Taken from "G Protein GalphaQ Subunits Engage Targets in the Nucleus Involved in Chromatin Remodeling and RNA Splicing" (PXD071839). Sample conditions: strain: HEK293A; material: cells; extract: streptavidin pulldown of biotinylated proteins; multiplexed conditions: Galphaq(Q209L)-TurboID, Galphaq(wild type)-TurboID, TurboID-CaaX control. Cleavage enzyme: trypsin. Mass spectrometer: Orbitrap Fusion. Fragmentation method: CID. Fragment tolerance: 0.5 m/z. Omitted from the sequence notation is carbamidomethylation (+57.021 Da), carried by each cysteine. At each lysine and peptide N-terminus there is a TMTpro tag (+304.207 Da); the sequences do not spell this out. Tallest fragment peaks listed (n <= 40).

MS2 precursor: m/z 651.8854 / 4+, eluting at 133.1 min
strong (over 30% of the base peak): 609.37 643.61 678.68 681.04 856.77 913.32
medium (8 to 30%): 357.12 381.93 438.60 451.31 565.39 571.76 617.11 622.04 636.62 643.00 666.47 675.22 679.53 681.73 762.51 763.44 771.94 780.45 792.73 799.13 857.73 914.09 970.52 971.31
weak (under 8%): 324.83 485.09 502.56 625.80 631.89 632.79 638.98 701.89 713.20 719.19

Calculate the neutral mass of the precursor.
M = (m/z − 1.00728) × 4 = 2603.512 Da.

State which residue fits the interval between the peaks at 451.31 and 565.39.
The step is 114.08; asparagine (N) has residue mass 114.04 and matches it.

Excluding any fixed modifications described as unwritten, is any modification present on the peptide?
Modifications to report: none.

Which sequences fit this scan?
KPFNFLPMQINTNK 99%

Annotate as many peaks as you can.
y1+ 451.31, y2+ 565.39, b5++ 622.04, y8++ 625.80, y3+ 666.47, b6++ 678.68, y9++ 681.73, y4-H2O+ 762.51, y4+ 780.45, b8++ 792.73, b9++ 856.77, b10++ 913.32, b11++ 970.52